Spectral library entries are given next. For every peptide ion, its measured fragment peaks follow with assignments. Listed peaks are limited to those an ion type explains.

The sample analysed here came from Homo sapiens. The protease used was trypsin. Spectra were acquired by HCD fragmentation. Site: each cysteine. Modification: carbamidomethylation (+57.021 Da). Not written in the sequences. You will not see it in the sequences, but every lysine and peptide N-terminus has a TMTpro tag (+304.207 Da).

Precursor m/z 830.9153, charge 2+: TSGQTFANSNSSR
1. 175.119=100 = y1
2. 406.263=85 = b1
3. 678.377=66 = b4
4. 779.422=55 = b5
5. 305.215=53 = whole tag
6. 120.081=53 = F immonium
7. 446.199=49 = y4-NH3
8. 822.412=41 = prec-NH3²⁺
9. 1255.569=39 = y12
10. 647.272=38 = y6-NH3
11. 926.492=37 = b6
12. 550.256=37 = y5
13. 349.183=35 = y3
14. 158.092=34 = y1-NH3
15. 262.151=33 = y2
16. 664.300=31 = y6
17. 493.293=30 = b2
18. 983.453=29 = y9
19. 997.528=28 = b7
20. 245.125=27 = y2-NH3
21. 550.313=26 = b3
22. 463.224=25 = y4
23. 1111.570=23 = b8
24. 735.333=21 = y7
25. 1238.552=20 = y12-NH3
26. 378.266=20 = a1
27. 882.401=19 = y8
28. 112.087=19 = R-NH3 immonium
29. 1168.527=15 = y11
30. 650.377=15 = a4
Conf.: 99%